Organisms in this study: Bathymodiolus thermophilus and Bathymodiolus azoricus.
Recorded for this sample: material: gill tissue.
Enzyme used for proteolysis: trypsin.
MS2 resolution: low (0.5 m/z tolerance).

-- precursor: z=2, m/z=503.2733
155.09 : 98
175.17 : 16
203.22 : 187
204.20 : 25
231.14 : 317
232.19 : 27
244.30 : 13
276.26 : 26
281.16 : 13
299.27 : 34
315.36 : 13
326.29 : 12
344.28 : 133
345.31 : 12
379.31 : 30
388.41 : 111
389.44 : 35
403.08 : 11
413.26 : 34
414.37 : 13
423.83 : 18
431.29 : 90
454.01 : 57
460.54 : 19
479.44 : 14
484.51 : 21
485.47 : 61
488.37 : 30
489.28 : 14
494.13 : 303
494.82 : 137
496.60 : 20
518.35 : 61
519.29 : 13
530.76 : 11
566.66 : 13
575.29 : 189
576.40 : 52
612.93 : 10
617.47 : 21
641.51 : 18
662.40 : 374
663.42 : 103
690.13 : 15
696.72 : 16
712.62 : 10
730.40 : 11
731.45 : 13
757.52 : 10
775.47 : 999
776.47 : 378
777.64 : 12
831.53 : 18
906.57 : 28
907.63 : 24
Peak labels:
mz,ion
276.26,y2 +TR
518.35,y4 +EI
575.29,y5 +G
662.40,y6 +S
775.47,y7 +L
388.41,y7^2
906.57,y8 +M
454.01,y8^2
231.14,b2 +VM
344.28,b3 +L
431.29,b4 +S
488.37,b5 +G
617.47,b6 +E
379.31,y7-H2O^2
413.26,b4-H2O
203.22,a2
494.13,p-H2O^2
414.37,b4-H2O iso1
519.29,y4 iso1
576.40,y5 iso1
663.42,y6 iso1
776.47,y7 iso1
Peptide: VMLSGEITR (confidence 99%)
Modifications: none
Monoisotopic mass: 1004.5325 Da
Mass error: -0.4 ppm
Bond coverage: 7 of 8
Order taken from the database: T8-R9